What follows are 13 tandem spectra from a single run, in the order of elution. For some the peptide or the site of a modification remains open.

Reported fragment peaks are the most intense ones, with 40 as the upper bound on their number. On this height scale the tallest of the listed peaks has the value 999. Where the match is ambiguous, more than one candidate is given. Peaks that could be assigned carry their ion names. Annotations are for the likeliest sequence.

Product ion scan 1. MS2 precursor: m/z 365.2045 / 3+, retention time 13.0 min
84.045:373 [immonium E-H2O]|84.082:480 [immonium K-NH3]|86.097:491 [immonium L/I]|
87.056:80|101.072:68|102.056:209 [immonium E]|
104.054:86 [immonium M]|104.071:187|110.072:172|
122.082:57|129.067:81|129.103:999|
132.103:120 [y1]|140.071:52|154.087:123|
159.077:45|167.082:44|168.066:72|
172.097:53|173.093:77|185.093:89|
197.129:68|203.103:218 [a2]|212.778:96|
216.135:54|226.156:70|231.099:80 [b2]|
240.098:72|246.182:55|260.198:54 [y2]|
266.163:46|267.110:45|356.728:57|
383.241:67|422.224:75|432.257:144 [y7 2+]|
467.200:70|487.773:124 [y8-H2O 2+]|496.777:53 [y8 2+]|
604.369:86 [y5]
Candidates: {"TEMKKESKL": "99%"}
Precursor error: +6.2 ppm
Bonds covered: 5 of 8
Source protein: Replication factor C subunit 1 (RFC1, P35251)
Protein positions: 495-503

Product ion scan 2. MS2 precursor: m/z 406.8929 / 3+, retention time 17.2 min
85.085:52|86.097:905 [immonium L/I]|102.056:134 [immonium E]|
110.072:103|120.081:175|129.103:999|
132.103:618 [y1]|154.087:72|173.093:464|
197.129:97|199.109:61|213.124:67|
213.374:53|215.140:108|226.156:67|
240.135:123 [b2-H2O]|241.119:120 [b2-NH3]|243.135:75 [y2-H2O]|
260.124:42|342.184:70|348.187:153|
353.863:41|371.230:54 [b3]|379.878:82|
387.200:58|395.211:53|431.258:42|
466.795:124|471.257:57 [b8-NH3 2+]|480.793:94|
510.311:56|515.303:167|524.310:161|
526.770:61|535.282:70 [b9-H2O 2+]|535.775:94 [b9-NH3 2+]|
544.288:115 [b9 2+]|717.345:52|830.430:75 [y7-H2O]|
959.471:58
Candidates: {"KEIKEKDSEL": "60%"}

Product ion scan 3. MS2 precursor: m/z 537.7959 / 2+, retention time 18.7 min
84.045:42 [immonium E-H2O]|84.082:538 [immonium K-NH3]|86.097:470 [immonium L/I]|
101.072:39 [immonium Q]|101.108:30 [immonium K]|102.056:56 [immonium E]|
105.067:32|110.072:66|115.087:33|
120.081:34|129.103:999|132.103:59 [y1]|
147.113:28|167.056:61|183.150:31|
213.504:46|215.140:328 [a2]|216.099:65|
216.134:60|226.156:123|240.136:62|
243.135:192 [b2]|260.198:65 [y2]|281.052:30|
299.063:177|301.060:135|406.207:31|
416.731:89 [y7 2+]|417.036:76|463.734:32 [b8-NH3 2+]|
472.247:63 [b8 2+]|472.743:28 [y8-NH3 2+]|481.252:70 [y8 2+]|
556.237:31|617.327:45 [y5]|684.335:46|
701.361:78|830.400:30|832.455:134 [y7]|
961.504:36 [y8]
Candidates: {"LESKDNQKL": "99%"}
Precursor error: +5.2 ppm
Bonds covered: 5 of 8
Source protein: Sin3 histone deacetylase corepressor complex component SDS3 (SUDS3, Q9H7L9)
Protein positions: 277-285

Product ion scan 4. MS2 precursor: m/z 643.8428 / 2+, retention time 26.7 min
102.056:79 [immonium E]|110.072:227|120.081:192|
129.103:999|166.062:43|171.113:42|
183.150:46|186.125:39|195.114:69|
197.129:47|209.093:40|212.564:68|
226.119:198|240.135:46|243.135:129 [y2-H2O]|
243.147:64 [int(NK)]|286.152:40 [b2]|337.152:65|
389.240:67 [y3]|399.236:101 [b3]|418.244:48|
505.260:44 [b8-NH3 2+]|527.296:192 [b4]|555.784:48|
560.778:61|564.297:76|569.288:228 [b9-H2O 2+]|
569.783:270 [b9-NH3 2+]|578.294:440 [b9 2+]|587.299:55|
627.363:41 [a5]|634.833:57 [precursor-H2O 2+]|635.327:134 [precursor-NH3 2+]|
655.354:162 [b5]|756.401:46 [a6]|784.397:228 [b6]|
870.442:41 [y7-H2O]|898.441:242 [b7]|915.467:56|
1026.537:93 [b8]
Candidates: {"RELQQENKEL": "99%"}
Precursor error: +6.5 ppm
Bonds covered: 8 of 9
Source protein: FGFR1 oncogene partner 2 (FGFR1OP2, Q9NVK5)
Protein positions: 77-86

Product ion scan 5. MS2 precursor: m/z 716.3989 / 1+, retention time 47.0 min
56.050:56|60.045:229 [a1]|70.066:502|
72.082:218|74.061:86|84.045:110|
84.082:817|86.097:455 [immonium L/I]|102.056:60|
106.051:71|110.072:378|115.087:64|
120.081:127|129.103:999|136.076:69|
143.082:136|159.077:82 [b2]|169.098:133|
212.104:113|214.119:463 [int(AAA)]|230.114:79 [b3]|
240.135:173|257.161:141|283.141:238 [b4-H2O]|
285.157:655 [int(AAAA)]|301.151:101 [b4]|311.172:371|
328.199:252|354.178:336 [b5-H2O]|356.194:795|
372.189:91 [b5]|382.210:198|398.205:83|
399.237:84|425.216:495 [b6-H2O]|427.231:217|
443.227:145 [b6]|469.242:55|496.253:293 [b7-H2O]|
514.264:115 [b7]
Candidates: {"SAAAAAAAL": "90%"}
Precursor error: +7.2 ppm
Bonds covered: 6 of 8

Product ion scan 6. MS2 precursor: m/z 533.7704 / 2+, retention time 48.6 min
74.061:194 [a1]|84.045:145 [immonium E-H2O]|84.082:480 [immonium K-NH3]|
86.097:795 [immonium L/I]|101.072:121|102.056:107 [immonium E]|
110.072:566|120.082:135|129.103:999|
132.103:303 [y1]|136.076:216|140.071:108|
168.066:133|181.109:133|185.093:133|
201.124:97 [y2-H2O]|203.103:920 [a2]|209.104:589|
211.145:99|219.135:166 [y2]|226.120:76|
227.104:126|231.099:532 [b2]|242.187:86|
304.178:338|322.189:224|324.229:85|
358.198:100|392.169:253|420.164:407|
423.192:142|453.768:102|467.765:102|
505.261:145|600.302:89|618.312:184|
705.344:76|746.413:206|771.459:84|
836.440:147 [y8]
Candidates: {"TESSSDKLSL": "90%"}
Precursor error: +6.8 ppm
Bonds covered: 3 of 9
Source protein: General transcription factor IIF subunit 2 (GTF2F2, P13984)
Protein positions: 97-106

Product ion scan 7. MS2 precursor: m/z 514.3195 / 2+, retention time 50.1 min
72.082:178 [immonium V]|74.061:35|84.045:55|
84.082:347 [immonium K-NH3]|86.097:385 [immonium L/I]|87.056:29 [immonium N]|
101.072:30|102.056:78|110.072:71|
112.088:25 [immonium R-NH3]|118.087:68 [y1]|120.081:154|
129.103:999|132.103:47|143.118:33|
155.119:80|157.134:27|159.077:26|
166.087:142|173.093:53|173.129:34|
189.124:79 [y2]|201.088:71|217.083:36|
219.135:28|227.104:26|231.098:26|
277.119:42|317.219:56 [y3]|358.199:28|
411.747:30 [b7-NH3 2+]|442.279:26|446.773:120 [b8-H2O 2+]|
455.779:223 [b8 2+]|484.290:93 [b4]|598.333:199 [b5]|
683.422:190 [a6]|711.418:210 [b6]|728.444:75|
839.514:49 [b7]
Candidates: {"RVLDNIKAV": "98%"}
Precursor error: +5.7 ppm
Bonds covered: 5 of 8
Source protein: DNA-directed RNA polymerase III subunit RPC1 (POLR3A, O14802)
Protein positions: 923-931

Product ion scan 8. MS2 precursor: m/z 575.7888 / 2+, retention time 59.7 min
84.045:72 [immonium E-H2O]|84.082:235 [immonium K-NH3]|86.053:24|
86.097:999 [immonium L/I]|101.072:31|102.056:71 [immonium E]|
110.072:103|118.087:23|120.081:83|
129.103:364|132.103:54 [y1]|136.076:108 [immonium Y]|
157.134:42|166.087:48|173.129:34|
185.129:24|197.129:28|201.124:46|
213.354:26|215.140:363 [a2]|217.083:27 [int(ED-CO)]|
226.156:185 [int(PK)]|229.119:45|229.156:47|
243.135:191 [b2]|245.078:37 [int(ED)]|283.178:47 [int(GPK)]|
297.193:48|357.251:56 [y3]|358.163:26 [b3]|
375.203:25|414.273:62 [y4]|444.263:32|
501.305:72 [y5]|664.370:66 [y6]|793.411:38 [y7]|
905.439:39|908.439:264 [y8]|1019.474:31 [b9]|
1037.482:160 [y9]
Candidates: {"IEDEYSGPKL": "99%"}
Precursor error: +6.7 ppm
Bonds covered: 8 of 9
Source protein: Serine/threonine-protein phosphatase 5 (PPP5C, P53041)
Protein positions: 172-181

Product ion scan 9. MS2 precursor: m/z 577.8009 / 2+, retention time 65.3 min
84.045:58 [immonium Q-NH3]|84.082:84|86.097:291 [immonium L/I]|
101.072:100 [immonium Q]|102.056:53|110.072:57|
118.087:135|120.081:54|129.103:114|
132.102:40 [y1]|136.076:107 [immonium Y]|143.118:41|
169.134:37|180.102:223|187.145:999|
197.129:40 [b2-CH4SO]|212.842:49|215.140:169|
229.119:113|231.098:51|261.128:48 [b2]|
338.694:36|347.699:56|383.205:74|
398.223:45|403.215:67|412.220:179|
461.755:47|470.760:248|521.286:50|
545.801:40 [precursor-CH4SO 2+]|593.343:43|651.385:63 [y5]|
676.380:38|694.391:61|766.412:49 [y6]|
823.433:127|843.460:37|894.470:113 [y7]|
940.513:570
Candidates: {"LM(ox)QDSRLYL": "90%"}
Precursor error: +6.1 ppm
Bonds covered: 4 of 8
Source protein: Cyclin-dependent kinase 1 (CDK1, P06493)
Protein positions: 70-78

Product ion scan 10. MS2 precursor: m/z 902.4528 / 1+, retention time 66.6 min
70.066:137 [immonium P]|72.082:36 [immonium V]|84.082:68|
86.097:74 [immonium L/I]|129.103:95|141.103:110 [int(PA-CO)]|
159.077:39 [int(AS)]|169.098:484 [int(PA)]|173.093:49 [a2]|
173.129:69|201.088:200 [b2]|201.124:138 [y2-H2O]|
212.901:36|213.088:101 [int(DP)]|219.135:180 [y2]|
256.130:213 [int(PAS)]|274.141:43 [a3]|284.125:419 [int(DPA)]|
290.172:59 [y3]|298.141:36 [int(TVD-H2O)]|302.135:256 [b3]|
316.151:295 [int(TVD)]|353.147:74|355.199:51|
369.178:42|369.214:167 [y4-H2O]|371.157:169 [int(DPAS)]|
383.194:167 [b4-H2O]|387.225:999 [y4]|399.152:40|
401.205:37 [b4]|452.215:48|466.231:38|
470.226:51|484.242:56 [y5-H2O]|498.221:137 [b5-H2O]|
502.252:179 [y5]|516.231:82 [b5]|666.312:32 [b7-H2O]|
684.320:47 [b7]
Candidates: {"AETVDPASL": "99%"}
Precursor error: +6.9 ppm
Bonds covered: 6 of 8
Source protein: Fascin (FSCN1, Q16658)
Protein positions: 482-490

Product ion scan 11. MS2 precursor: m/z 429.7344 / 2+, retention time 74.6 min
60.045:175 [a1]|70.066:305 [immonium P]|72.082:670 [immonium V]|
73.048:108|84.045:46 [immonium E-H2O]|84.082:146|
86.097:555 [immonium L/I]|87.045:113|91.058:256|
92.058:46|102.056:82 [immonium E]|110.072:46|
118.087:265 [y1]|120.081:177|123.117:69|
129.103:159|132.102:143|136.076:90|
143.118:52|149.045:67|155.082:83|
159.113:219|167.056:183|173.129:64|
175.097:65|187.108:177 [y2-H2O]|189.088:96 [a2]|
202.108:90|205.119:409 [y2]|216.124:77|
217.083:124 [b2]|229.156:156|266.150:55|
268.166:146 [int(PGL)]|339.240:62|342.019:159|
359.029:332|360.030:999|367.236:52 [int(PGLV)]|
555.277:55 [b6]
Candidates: {"SEAPGLVSV": "99%"}
Precursor error: +5.6 ppm
Bonds covered: 4 of 8
Source protein: Protein FAM234A (FAM234A, Q9H0X4)
Protein positions: 503-511

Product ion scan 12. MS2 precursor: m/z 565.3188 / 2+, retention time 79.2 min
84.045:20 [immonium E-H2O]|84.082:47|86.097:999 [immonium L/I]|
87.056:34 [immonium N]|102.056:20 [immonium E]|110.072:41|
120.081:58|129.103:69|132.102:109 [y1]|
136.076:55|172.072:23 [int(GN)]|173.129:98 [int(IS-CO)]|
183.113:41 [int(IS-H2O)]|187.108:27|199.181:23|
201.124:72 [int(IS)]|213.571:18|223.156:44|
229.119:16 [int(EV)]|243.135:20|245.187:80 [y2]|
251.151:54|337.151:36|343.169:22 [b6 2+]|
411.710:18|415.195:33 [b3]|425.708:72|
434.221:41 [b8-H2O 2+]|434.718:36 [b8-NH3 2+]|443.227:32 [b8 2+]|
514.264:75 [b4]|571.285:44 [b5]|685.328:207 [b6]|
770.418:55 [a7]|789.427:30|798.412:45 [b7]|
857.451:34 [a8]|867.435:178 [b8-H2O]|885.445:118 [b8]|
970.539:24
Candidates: {"REEVGNISIL": "99%"}
Precursor error: +8.1 ppm
Bonds covered: 7 of 9
Source protein: Double-strand-break repair protein rad21 homolog (RAD21, O60216)
Protein positions: 146-155

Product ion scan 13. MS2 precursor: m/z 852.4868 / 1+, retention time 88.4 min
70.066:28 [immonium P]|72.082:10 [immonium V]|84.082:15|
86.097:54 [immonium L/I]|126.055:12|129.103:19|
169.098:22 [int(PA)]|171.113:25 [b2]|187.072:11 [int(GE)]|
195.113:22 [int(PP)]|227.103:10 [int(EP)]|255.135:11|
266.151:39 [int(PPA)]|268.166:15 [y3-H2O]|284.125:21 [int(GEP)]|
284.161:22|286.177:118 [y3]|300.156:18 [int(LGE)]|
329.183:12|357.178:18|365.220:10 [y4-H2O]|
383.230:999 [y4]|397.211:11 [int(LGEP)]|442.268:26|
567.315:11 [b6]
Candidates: {"GLLGEPPAV": "75%", "GEIGLPGLP": "15%"}

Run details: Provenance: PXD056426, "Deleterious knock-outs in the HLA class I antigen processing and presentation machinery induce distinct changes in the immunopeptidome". The material is from Homo sapiens. HLA-I complexes immunoprecipitated with cross-linked W6/32 antibody from 10^8 cells, C18 desalting, iRT spike-in; Easy-nLC 1200 with 450 mm C18 column, 120 min gradient, Q Exactive HF-X, DDA Top20 and DIA. Sample conditions: strain: HAP1; material: cultured cells; extract: HLA class I immunopeptides (W6/32 immunoprecipitation). Keep in mind that nobody digested this sample with a protease before measuring it. Fragmentation used: HCD.